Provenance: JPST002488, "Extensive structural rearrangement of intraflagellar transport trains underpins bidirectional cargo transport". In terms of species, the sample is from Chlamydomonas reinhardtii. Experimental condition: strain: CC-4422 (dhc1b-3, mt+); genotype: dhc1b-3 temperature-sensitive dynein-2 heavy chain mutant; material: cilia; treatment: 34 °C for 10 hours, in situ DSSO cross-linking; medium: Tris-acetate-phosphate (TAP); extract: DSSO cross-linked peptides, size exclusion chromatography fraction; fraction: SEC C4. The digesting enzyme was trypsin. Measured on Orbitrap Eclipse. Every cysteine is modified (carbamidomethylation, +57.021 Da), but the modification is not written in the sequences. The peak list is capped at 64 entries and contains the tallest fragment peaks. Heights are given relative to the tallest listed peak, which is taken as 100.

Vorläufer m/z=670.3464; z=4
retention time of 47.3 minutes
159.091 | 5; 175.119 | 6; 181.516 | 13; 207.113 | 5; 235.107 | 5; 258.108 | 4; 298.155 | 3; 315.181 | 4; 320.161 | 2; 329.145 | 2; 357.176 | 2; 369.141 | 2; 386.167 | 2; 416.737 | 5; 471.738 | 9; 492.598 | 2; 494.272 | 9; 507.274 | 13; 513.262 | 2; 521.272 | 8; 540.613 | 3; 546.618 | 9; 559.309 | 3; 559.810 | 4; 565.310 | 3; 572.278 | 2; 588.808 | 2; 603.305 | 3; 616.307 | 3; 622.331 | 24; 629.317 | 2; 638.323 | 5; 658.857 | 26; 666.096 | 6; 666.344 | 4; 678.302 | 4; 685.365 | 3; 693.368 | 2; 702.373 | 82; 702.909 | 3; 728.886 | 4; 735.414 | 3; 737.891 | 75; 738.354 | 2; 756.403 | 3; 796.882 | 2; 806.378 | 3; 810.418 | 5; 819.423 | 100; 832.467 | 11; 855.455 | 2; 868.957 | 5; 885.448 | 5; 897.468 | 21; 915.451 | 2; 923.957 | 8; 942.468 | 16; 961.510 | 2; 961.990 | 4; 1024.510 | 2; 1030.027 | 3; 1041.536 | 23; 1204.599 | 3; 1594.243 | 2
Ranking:
- WKLEQAEGVYASAQREPLGAGYVR - firm
Modified residues: none
Chemical formula: C120H184N34O36
Error: -1.8 ppm
Bonds covered: 17 of 23
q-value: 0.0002
From protein: EFHB C-terminal EF-hand domain-containing protein (CHLRE_18g749947v5, A0A2K3CNK8)
Protein's organism: Chlamydomonas reinhardtii
Precursor neutral mass: 2677.356 Da
Peaks accounted for: 159.091 [Imm-W] | 175.119 [y1] | 207.113 [internal-YA-CO] | 235.107 [internal-YA] | 258.108 [internal-EQ] | 298.155 [b2-NH3] | 315.181 [b2] | 320.161 [internal-GVY] | 329.145 [internal-EQA] | 357.176 [internal-AEGV] | 386.167 [internal-QAEG] | 416.737 [y8^2] | 471.738 [b8^2] | 494.272 [y4] | 521.272 [b9^2] | 546.618 [y15^3] | 559.309 [y10^2] | 559.810 [y10^2 13C] | 565.310 [y5] | 616.307 [b16^3] | 622.331 [y6] | 629.317 [b11-H2O^2] | 638.323 [b11^2] | 658.857 [y12^2] | 666.096 [precursor-NH3^4] | 666.344 [precursor-NH3^4 13C] | 685.365 [b5] | 693.368 [y13-H2O^2] | 702.373 [y13^2] | 728.886 [y14-H2O^2] | 735.414 [y7] | 737.891 [y14^2] | 756.403 [b6] | 810.418 [y15-H2O^2] | 819.423 [y15^2] | 832.467 [y8] | 868.957 [y16^2] | 885.448 [b7] | 897.468 [y17^2] | 915.451 [b16-NH3^2] | 923.957 [b16^2] | 942.468 [b8] | 961.510 [y9] | 961.990 [y18^2] | 1024.510 [b9-NH3] | 1041.536 [b9] | 1204.599 [b10]